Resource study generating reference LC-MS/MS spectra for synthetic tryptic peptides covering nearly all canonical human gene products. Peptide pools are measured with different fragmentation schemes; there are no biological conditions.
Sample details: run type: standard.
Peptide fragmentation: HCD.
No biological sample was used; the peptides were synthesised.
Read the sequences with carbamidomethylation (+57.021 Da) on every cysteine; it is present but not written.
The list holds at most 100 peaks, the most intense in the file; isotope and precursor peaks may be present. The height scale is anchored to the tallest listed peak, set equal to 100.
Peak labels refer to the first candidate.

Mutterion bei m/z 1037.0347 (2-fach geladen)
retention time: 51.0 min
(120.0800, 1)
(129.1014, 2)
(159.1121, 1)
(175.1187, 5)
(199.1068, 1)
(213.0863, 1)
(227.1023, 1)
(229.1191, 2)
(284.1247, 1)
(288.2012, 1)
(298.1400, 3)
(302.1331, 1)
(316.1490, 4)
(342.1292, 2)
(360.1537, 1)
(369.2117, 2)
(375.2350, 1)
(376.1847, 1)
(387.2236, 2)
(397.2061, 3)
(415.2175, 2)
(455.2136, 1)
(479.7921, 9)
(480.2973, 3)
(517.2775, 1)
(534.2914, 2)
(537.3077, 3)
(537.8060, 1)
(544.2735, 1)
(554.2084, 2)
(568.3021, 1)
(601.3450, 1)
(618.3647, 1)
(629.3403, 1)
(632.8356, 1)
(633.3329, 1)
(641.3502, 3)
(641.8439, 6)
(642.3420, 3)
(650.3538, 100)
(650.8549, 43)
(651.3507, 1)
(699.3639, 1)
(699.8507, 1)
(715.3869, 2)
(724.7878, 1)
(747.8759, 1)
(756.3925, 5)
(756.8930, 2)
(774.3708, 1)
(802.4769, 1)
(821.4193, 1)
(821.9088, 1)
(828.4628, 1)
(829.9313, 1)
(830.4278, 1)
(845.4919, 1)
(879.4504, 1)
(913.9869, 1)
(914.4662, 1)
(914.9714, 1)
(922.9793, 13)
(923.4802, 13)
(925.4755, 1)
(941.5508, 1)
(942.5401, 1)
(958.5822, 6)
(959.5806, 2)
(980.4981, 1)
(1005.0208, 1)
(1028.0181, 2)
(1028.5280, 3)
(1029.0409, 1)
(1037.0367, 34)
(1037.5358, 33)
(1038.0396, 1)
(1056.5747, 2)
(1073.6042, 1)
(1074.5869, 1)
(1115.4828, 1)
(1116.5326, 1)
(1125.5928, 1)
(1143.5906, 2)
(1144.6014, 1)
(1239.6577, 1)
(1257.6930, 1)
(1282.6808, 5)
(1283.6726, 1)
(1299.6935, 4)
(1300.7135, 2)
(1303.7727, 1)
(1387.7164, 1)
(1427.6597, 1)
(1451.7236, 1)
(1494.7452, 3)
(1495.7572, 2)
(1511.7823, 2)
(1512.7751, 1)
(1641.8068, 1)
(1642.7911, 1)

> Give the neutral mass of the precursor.
Mass (neutral) 2072.055 Da, computed as (m/z − 1.00728) × 2.

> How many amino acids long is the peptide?
Residue count: 18.

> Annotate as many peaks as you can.
y1 = 175.1187, y2 = 288.2012, y3 = 375.2350, y5 = 618.3647, y7 = 845.4919, y8 = 958.5822, y9 = 1073.6042, y9(2+) = 537.3077, y11 = 1299.6935, y11(2+) = 650.3538, y13 = 1511.7823, y13(2+) = 756.3925, y14(2+) = 829.9313, y15(2+) = 879.4504, y16(2+) = 922.9793, y17(2+) = 980.4981, b2 = 229.1191, b3 = 316.1490, b4 = 415.2175, b7 = 774.3708, b10 = 1115.4828, y5-NH3 = 601.3450, y6-NH3 = 715.3869, y7-NH3 = 828.4628, y8-NH3 = 941.5508, y9-NH3 = 1056.5747, y11-NH3 = 1282.6808, y11-H2O(2+) = 641.3502, y11-NH3(2+) = 641.8439, y12-NH3(2+) = 699.3639, y13-NH3 = 1494.7452, y13-NH3(2+) = 747.8759, y14-NH3 = 1641.8068, y14-NH3(2+) = 821.4193, y16-H2O(2+) = 913.9869, y16-NH3(2+) = 914.4662, b3-H2O = 298.1400, b4-H2O = 397.2061, b5-H2O = 544.2735, a4 = 387.2236, prec-H2O(2+) = 1028.0181, prec-NH3(2+) = 1028.5280, prec(2+) = 1037.0367, int(PE-CO) = 199.1068, int(PD) = 213.0863, int(PE) = 227.1023, int(DSV-H2O) = 284.1247, int(DSV) = 302.1331, int(DPE) = 342.1292, int(FPD) = 360.1537, int(PEDL) = 455.2136, int(PDPED) = 554.2084, imm. F = 120.0800, y9(2+) isotope = 537.8060, y11-NH3(2+) isotope = 642.3420, y11(2+) isotope = 650.8549, y11(2+) 2nd isotope = 651.3507, y13(2+) isotope = 756.8930, y14(2+) isotope = 830.4278, y16-NH3(2+) isotope = 914.9714, y16(2+) isotope = 923.4802, y8 isotope = 959.5806, prec(2+) isotope = 1037.5358, prec(2+) 2nd isotope = 1038.0396, y13-NH3 isotope = 1495.7572, y13 isotope = 1512.7751

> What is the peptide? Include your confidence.
LDSVFPDPEDLLNSRSLR (confidence 99%)

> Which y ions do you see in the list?
y1, y2, y3, y5, y7, y8, y9, y11, y13, y14, y15, y16 and y17.

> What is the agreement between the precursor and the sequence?
The calculated value is m/z 1037.0342, and the resulting error is +0.5 ppm.

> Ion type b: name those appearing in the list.
b2, b3, b4, b7 and b10.